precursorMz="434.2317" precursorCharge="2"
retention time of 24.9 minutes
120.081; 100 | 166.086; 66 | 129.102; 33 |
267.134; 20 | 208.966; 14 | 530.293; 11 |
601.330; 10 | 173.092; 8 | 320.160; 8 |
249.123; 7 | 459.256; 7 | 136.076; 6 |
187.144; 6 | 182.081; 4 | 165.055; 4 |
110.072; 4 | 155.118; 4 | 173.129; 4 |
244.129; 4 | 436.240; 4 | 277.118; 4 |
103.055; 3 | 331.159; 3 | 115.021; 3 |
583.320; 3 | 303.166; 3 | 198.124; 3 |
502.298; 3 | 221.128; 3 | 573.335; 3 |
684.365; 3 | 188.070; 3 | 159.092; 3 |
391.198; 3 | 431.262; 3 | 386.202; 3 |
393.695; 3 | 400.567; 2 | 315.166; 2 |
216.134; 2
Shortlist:
1. KSSGVAATF (confidence 99%)
Modified residues: none | Theoretical neutral mass: 866.4498 Da | Mass error: -1.1 ppm | Explained intensity: 72% | Bond coverage: 6 of 8 | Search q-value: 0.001
Fragment matches:
120.081; 100 imm(F) | 166.086; 66 y1 | 129.102; 33 unassigned |
267.134; 20 y2 | 208.966; 14 unassigned | 530.293; 11 b6 |
601.330; 10 b7 | 173.092; 8 internal-AT | 320.160; 8 y3-H2O |
249.123; 7 y2-H2O | 459.256; 7 b5 | 136.076; 6 unassigned |
187.144; 6 unassigned | 182.081; 4 unassigned | 165.055; 4 unassigned |
110.072; 4 unassigned | 155.118; 4 unassigned | 173.129; 4 unassigned |
244.129; 4 internal-SGV | 436.240; 4 unassigned | 277.118; 4 unassigned |
103.055; 3 unassigned | 331.159; 3 internal-SSGV | 115.021; 3 unassigned |
583.320; 3 b7-H2O | 303.166; 3 b3 | 198.124; 3 b2-H2O |
502.298; 3 a6 | 221.128; 3 b5-H2O²⁺ | 573.335; 3 a7 |
684.365; 3 b8-H2O | 188.070; 3 unassigned | 159.092; 3 unassigned |
391.198; 3 y4-H2O | 431.262; 3 a5 | 386.202; 3 unassigned |
393.695; 3 unassigned | 400.567; 2 unassigned | 315.166; 2 internal-SGVA |
216.134; 2 b2

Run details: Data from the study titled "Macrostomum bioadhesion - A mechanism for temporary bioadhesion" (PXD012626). Source species: Macrostomum lignano. Sample conditions: strain: DV1; material: adhesive footprints. Peptides were generated by digestion with chymotrypsin. The spectra come from Q Exactive, and fragmentation was by HCD.